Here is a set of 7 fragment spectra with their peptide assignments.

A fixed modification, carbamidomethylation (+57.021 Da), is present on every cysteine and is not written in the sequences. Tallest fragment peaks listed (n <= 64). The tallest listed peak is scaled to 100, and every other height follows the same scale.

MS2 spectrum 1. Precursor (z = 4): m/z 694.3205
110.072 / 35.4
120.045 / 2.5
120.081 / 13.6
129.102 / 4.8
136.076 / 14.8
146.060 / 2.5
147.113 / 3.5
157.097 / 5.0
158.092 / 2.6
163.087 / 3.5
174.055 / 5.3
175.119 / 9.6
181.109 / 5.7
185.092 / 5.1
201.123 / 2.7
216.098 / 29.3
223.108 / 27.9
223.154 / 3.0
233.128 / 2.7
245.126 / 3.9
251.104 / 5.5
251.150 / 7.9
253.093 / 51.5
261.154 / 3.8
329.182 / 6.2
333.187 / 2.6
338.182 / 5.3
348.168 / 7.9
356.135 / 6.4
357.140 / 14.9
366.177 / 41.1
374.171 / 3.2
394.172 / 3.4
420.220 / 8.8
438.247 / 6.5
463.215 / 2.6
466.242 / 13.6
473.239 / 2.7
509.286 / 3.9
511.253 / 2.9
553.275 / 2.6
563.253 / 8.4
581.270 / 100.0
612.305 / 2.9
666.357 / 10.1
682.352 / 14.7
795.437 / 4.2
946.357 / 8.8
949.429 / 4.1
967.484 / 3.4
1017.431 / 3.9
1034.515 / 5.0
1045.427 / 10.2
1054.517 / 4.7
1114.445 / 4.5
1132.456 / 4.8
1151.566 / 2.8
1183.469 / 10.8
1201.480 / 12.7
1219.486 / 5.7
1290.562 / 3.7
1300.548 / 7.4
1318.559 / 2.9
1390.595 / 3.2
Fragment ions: y1 at 175.119 | y3 at 333.187 | y4 at 420.220 | y6 at 682.352 | y7 at 795.437 | y9 at 967.484 | y10 at 1054.517 | y11 at 1151.566 | b8 at 946.357 | b9 at 1045.427 | b10 at 1132.456 | b11 at 1219.486 | b12 at 1318.559 | y1-NH3 at 158.092 | y2-NH3 at 245.126 | b2-CH4SO at 185.092 | b10-H2O at 1114.445 | b11-H2O at 1201.480 | b12-H2O at 1300.548 | a9 at 1017.431 | a12 at 1290.562 | int. PSGD at 357.140 | imm. H at 110.072 | imm. F at 120.081 | imm. Y at 136.076
Peptide call: TM[Oxidation]HGHDHNVSSVAFSPSGDIVYSASR (confident)
Monoisotopic mass: 2773.2514 Da
Error: +0.5 ppm
Matched intensity: 33%
Observed mass: 2773.253 Da
Order not fixed by the main ion series: T1-N8, A13-S15, G18-D19, V21-Y22, A24-S25

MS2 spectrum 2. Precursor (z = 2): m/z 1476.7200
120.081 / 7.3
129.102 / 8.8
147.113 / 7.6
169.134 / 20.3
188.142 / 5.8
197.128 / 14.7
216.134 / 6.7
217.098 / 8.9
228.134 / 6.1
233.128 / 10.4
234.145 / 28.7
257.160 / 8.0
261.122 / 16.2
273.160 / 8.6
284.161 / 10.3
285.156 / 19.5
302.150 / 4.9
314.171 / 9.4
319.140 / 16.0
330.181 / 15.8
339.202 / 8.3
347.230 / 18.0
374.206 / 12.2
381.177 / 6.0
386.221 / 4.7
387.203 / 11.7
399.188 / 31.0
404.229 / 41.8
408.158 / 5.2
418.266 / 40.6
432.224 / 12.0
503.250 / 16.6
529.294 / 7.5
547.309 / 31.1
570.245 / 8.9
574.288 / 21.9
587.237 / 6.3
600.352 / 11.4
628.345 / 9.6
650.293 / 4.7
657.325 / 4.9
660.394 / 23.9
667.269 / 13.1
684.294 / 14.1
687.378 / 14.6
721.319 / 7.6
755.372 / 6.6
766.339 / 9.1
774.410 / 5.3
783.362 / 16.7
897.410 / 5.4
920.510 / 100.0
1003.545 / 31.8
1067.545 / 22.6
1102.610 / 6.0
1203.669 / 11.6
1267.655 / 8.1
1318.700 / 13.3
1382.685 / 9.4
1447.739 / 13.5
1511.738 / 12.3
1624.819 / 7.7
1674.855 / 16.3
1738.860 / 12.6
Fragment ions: y1 at 147.113 | y2 at 234.145 | y3 at 347.230 | y4 at 418.266 | y5 at 547.309 | y6 at 660.394 | y8 at 920.510 | y9 at 1067.545 | y11 at 1267.655 | y12 at 1382.685 | y13 at 1511.738 | y14 at 1624.819 | y15 at 1738.860 | b3 at 228.134 | b4 at 285.156 | b5 at 432.224 | b7 at 628.345 | y1-H2O at 129.102 | y2-H2O at 216.134 | y5-H2O at 529.294 | y9-CH4SO at 1003.545 | y10-CH4SO at 1102.610 | y11-CH4SO at 1203.669 | y13-CH4SO at 1447.739 | y15-CH4SO at 1674.855 | a4 at 257.160 | a5 at 404.229 | a7 at 600.352 | int. PV-CO at 169.134 | int. PV at 197.128 | int. PY-CO at 233.128 | int. PY at 261.122 | int. PVS at 284.161 | int. GFP at 302.150 | int. LEA at 314.171 | int. PYL at 374.206 | int. PVSD at 399.188 | int. M[Oxidation]PY at 408.158 | int. PYLE at 503.250 | int. PYLEA at 574.288 | imm. F at 120.081
Peptide call: GGIGFPVSDGNNVNLEDTVM[Oxidation]PYLEALSK (confident)
Monoisotopic mass: 2951.4223 Da
Error: +1.1 ppm
Matched intensity: 77%
Observed mass: 2951.425 Da
Order not fixed by the main ion series: G1-I3, P6-V7, S8-V13, T18-V19, P21-Y22

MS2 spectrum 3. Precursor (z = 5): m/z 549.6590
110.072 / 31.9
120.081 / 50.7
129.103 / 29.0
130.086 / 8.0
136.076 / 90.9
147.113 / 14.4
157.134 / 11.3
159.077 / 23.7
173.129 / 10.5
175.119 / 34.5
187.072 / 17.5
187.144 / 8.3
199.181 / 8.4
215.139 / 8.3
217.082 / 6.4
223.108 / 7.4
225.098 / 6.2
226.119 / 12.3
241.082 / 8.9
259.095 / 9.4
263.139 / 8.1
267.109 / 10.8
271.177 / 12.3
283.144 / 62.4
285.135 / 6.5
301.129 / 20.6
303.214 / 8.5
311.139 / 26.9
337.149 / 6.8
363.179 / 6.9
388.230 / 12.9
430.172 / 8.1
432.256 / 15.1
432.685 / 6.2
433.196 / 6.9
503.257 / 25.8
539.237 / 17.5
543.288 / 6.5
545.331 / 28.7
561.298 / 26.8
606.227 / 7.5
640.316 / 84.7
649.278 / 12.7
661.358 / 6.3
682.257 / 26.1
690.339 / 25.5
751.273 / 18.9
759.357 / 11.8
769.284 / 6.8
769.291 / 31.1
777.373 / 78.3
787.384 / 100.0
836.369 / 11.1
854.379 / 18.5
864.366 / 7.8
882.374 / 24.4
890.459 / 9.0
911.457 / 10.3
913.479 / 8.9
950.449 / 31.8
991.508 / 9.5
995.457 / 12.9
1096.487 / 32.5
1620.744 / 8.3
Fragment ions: y1 at 147.113 | y2 at 303.214 | y3 at 432.256 | y4 at 561.298 | y5 at 690.339 | y6 at 777.373 | y7 at 890.459 | y8 at 991.508 | b2 at 301.129 | b3 at 430.172 | b5 at 682.257 | b6 at 769.291 | b7 at 882.374 | b8 at 995.457 | y1-H2O at 129.103 | y1-NH3 at 130.086 | y4-H2O at 543.288 | y6-H2O at 759.357 | b6-H2O at 751.273 | b7-H2O at 864.366 | b7-H2O++ at 432.685 | a7 at 854.379 | imm. H at 110.072 | imm. Y at 136.076
Peptide call: YHEHDSLLENKEEETLSEEERK (confident)
Monoisotopic mass: 2743.2573 Da
Error: +0.5 ppm
Matched intensity: 41%
Observed mass: 2743.259 Da
Order not fixed by the main ion series: Y1-H2, H4-D5, E9-E14

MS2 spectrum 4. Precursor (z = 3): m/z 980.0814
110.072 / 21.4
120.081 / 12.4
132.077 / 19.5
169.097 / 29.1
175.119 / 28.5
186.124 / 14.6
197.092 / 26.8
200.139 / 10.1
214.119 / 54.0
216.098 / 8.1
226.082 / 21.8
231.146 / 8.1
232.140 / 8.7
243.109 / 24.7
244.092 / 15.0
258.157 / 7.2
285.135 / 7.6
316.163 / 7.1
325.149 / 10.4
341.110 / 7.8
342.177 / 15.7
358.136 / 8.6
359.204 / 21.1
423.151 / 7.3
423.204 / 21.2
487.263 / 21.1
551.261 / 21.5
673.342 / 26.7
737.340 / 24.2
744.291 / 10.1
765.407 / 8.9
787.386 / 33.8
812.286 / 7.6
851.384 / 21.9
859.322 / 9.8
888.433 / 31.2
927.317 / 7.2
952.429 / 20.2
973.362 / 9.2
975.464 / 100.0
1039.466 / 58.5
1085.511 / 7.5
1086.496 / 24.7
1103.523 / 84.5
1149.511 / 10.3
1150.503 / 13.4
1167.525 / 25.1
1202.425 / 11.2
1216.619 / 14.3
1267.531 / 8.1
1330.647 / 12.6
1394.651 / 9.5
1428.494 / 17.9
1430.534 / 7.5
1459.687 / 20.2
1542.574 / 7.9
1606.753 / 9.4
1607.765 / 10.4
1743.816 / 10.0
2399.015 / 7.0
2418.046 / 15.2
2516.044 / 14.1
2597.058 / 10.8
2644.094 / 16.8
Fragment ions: y1 at 175.119 | y3 at 423.204 | y4 at 551.261 | y5 at 737.340 | y6 at 851.384 | y7 at 952.429 | y8 at 1039.466 | y9 at 1167.525 | y11 at 1394.651 | y21 at 2597.058 | b2 at 214.119 | b3 at 342.177 | b21 at 2516.044 | y2-CH4SO at 258.157 | y3-CH4SO at 359.204 | y4-CH4SO at 487.263 | y5-CH4SO at 673.342 | y6-CH4SO at 787.386 | y7-CH4SO at 888.433 | y8-CH4SO at 975.464 | y9-CH4SO at 1103.523 | y9-H2O at 1149.511 | y9-NH3 at 1150.503 | y11-CH4SO at 1330.647 | y12-CH4SO at 1459.687 | y13-CH4SO at 1606.753 | y14-CH4SO at 1743.816 | y20-CH4SO at 2418.046 | b2-NH3 at 197.092 | b3-NH3 at 325.149 | a2 at 186.124 | int. NQD at 358.136 | imm. H at 110.072 | imm. F at 120.081 | y13-CH4SO isotope at 1607.765
Peptide call: VNQDDNNDTDHFENIQSTNWQTM[Oxidation]R (fairly confident)
Monoisotopic mass: 2937.2220 Da
Error: +0.1 ppm
Matched intensity: 71%
Observed mass: 2937.222 Da
Order not fixed by the main ion series: V1-N2, D4-E13, N14-I15, T22-M23

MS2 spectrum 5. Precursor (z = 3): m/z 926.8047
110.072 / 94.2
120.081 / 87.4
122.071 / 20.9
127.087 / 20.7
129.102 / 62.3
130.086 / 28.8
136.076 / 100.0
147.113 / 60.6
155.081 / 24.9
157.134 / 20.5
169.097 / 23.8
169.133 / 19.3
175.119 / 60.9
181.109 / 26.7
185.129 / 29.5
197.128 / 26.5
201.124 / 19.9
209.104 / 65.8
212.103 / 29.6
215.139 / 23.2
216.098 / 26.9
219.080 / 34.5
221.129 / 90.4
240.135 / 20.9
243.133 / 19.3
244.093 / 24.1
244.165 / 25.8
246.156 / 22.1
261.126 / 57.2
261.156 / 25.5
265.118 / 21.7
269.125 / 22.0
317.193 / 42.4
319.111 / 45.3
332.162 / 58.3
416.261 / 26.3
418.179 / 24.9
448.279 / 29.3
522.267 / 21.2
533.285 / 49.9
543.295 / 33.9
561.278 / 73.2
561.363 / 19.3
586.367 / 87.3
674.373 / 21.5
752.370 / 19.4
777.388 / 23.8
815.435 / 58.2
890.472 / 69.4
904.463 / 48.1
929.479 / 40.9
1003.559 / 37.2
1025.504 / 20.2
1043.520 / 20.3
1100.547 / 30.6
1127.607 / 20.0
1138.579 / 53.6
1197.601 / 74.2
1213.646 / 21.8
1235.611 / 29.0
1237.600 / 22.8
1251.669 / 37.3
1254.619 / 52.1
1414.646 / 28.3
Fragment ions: y1 at 175.119 | y2 at 246.156 | y3 at 317.193 | y4 at 416.261 | y6 at 586.367 | y9 at 815.435 | y10 at 929.479 | y11 at 1043.520 | y11++ at 522.267 | y12 at 1100.547 | y13 at 1197.601 | y14 at 1254.619 | y15 at 1414.646 | b10 at 1025.504 | b11 at 1138.579 | b12 at 1251.669 | y14-NH3 at 1237.600 | y19-NH3++ at 904.463 | b7-H2O at 752.370 | a2 at 221.129 | int. GP-CO at 127.087 | int. GP at 155.081 | int. AL-CO at 157.134 | int. PV-CO at 169.133 | int. AL at 185.129 | int. PV at 197.128 | int. GPG at 212.103 | int. PGN at 269.125 | imm. H at 110.072 | imm. F at 120.081
Peptide call: TFPVSTHPSALIICGPGNNGGDGLVAAR (confident)
Monoisotopic mass: 2777.3919 Da
Error: +0.1 ppm
Matched intensity: 50%
Observed mass: 2777.392 Da
Order not fixed by the main ion series: T1-A10, G20-D22, G23-L24

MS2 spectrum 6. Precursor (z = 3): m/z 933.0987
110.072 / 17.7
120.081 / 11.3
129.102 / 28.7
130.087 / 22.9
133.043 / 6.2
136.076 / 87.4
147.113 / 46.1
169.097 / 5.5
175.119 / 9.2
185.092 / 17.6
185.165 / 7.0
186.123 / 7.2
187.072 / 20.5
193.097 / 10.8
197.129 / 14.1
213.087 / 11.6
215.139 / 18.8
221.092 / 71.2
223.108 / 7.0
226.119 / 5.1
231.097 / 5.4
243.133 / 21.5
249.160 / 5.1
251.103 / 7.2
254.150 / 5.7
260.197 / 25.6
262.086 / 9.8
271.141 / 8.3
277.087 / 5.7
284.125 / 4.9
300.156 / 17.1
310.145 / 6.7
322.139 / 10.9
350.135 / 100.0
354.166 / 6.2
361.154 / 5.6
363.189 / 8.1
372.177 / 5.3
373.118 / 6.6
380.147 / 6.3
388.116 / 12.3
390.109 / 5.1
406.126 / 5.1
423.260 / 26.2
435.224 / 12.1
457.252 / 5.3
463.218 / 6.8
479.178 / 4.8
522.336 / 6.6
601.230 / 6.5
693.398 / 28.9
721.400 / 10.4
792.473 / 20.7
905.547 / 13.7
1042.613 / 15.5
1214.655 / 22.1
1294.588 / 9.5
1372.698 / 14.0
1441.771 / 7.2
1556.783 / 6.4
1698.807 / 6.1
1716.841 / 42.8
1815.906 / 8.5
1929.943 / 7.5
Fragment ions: y1 at 147.113 | y2 at 260.197 | y3 at 423.260 | y4 at 522.336 | y6 at 693.398 | y8 at 905.547 | y9 at 1042.613 | y11 at 1214.655 | y13 at 1441.771 | y13++ at 721.400 | y15 at 1716.841 | y16 at 1815.906 | y17 at 1929.943 | b2 at 221.092 | b3 at 350.135 | b4 at 463.218 | y1-H2O at 129.102 | y1-NH3 at 130.087 | a2 at 193.097 | a3 at 322.139 | a4 at 435.224 | int. GE at 187.072 | int. EI-CO at 215.139 | int. EI at 243.133 | int. M[Oxidation]N at 262.086 | int. VGN at 271.141 | int. EM[Oxidation] at 277.087 | int. GEI at 300.156 | int. EIE-H2O at 354.166 | int. M[Oxidation]NV at 361.154 | int. EIE at 372.177 | int. EEM[Oxidation]-H2O at 388.116 | int. CDN at 390.109 | int. EEM[Oxidation] at 406.126 | imm. H at 110.072 | imm. C(cam) at 133.043 | imm. Y at 136.076
Peptide call: YGEIEEM[Oxidation]NVCDNLGDHLVGNVYIK (confident)
Monoisotopic mass: 2796.2735 Da
Error: +0.3 ppm
Matched intensity: 78%
Observed mass: 2796.274 Da
Order not fixed by the main ion series: Y1-G2, E5-M7, C10-D11, N12-L13, G14-D15, L17-V18, G19-N20

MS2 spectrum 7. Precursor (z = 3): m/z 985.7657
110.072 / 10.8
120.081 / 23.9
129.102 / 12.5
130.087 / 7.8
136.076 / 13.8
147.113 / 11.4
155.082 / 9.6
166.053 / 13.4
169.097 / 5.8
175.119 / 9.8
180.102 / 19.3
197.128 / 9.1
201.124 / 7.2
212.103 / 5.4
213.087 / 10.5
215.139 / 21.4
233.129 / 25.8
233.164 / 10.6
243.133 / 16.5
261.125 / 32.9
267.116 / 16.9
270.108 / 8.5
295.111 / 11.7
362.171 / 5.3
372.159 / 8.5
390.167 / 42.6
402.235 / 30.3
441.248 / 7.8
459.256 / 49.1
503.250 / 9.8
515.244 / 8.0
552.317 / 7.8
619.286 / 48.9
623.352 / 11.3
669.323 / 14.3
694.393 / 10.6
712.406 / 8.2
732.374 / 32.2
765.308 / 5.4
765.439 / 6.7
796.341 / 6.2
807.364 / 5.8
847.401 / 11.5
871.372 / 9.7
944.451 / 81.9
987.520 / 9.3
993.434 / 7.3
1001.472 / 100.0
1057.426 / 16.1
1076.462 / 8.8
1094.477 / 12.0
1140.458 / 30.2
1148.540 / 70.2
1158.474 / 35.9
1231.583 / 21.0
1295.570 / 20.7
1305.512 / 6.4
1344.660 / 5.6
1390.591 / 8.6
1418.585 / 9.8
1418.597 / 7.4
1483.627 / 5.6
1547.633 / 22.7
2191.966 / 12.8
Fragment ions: y1 at 147.113 | y4 at 402.235 | y5 at 459.256 | y6 at 619.286 | y7 at 732.374 | y8 at 847.401 | y9 at 944.451 | y10 at 1001.472 | y11 at 1148.540 | y12 at 1295.570 | b2 at 243.133 | b9 at 1057.426 | b10 at 1158.474 | b12 at 1418.585 | b13 at 1547.633 | y1-H2O at 129.102 | y1-NH3 at 130.087 | y5-H2O at 441.248 | y12-CH4SO at 1231.583 | y13-CH4SO at 1344.660 | b7-CH4SO at 807.364 | b9-CH4SO at 993.434 | b10-CH4SO at 1094.477 | b10-H2O at 1140.458 | b13-CH4SO at 1483.627 | b13-H2O++ at 765.308 | a2 at 215.139 | a12 at 1390.591 | int. GP at 155.082 | int. GPG at 212.103 | int. PD at 213.087 | int. PY-CO at 233.129 | int. PY at 261.125 | int. M[Oxidation]F-CO at 267.116 | int. GPD at 270.108 | int. M[Oxidation]F at 295.111 | int. TPY at 362.171 | int. PYE at 390.167 | int. PYEI at 503.250 | imm. H at 110.072 | imm. F at 120.081 | imm. Y at 136.076
Peptide call: LEQTDM[Oxidation]HGETPYEIM[Oxidation]FGPDICGPGTK (confident)
Monoisotopic mass: 2954.2772 Da
Error: -0.7 ppm
Matched intensity: 82%
Observed mass: 2954.275 Da
Order not fixed by the main ion series: L1-E2, Q3-E9, P11-Y12, P23-T25

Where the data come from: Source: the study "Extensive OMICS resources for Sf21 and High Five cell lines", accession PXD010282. Species in the dataset: Spodoptera frugiperda and Trichoplusia ni. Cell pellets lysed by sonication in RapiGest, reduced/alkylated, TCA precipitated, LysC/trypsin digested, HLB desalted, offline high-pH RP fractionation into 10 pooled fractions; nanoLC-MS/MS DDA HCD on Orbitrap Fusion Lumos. Cleaved with trypsin. Multiply charged fragments may be listed at their singly charged m/z, since the data were charge-deconvoluted.